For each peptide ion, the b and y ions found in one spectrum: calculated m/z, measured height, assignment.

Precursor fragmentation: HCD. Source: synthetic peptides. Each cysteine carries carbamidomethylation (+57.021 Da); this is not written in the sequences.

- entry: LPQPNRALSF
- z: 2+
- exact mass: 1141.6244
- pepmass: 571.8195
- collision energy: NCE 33
idx	m/z	Rel. Int.	assignment
1	166.086	9	y(1)
2	211.144	8	b(2)
3	253.118	10	y(2)
4	339.203	5	b(3)
5	366.202	1	y(3)
6	389.222	5	b(7) 2+
7	402.722	3	y(7) 2+
8	445.764	2	b(8) 2+
9	466.751	1	y(8) 2+
10	489.280	2	b(9) 2+
11	515.277	28	y(9) 2+
12	593.341	1	y(5)
13	706.399	1	b(6)
14	707.383	2	y(6)
15	777.437	4	b(7)
16	804.436	100	y(7)
17	890.521	3	b(8)
18	932.495	17	y(8)
19	977.553	1	b(9)
20	1029.548	7	y(9)
$$$$

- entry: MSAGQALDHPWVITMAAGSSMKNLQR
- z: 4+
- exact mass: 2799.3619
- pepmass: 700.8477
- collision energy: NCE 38
idx	m/z	Rel. Int.	assignment
1	175.119	100	y(1)
2	219.080	22	b(2)
3	303.178	22	y(2)
4	416.262	8	y(3)
5	482.256	5	y(8) 2+
6	510.766	14	y(9) 2+
7	530.305	17	y(4)
8	546.285	16	y(10) 2+
9	581.803	13	y(11) 2+
10	647.306	6	b(12) 2+
11	647.324	6	y(12) 2+
12	658.399	25	y(5)
13	676.349	8	y(18) 3+
14	697.848	6	y(13) 2+
15	752.386	6	y(20) 3+
16	754.390	9	y(14) 2+
17	789.440	20	y(6)
18	876.472	23	y(7)
19	890.448	6	y(25) 3+
20	945.490	15	y(17) 2+
21	963.504	21	y(8)
22	1020.526	48	y(9)
23	1091.563	36	y(10)
24	1162.600	35	y(11)
25	1163.593	21	y(21) 2+
26	1227.623	5	y(22) 2+
27	1293.640	11	y(12)
28	1394.688	15	y(13)
29	1507.772	7	y(14)
$$$$

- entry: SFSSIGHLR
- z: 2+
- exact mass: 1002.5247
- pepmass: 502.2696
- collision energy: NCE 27
idx	m/z	Rel. Int.	assignment
1	175.119	35	y(1)
2	235.108	40	b(2)
3	288.203	5	y(2)
4	322.140	5	b(3)
5	341.703	5	y(6) 2+
6	385.219	40	y(7) 2+
7	458.754	18	y(8) 2+
8	482.283	57	y(4)
9	595.367	10	y(5)
10	682.399	35	y(6)
11	769.432	100	y(7)
$$$$

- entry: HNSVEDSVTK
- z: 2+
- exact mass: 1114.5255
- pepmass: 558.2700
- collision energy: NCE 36
idx	m/z	Rel. Int.	assignment
1	147.113	46	y(1)
2	248.160	100	y(2)
3	252.109	92	b(2)
4	284.130	8	b(5) 2+
5	339.141	17	b(3)
6	347.229	12	y(3)
7	385.159	7	b(7) 2+
8	434.261	35	y(4)
9	438.210	17	b(4)
10	485.217	5	b(9) 2+
11	549.288	18	y(5)
12	567.252	18	b(5)
13	678.330	17	y(6)
14	682.279	35	b(6)
15	769.311	38	b(7)
16	777.399	12	y(7)
17	864.431	42	y(8)
18	868.380	11	b(8)
19	969.427	3	b(9)
20	978.474	50	y(9)
$$$$

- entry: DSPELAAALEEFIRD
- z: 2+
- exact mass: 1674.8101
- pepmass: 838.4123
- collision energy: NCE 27
idx	m/z	Rel. Int.	assignment
1	290.146	28	y(2)
2	403.230	16	y(3)
3	429.162	35	b(4)
4	542.246	33	b(5)
5	550.298	18	y(4)
6	613.283	24	b(6)
7	679.341	23	y(5)
8	684.320	23	b(7)
9	737.383	73	y(13) 2+
10	755.357	18	b(8)
11	808.384	49	y(6)
12	868.441	9	b(9)
13	921.468	66	y(7)
14	992.505	82	y(8)
15	1063.542	100	y(9)
16	1134.579	97	y(10)
17	1247.663	34	y(11)
18	1376.706	10	y(12)
$$$$

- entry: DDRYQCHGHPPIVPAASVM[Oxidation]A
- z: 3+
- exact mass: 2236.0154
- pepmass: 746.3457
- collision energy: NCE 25
idx	m/z	Rel. Int.	assignment
1	237.090	93	y(2)
2	336.159	15	y(3)
3	423.191	7	y(4)
4	494.228	1	y(5)
5	585.231	6	b(9) 2+
6	633.757	1	b(10) 2+
7	662.318	21	y(7)
8	738.826	5	b(12) 2+
9	788.360	53	b(13) 2+
10	872.405	20	b(15) 2+
11	907.923	44	b(16) 2+
12	951.439	51	b(17) 2+
13	1000.973	100	b(18) 2+
14	1068.576	1	y(11)
15	1169.454	10	b(9)
$$$$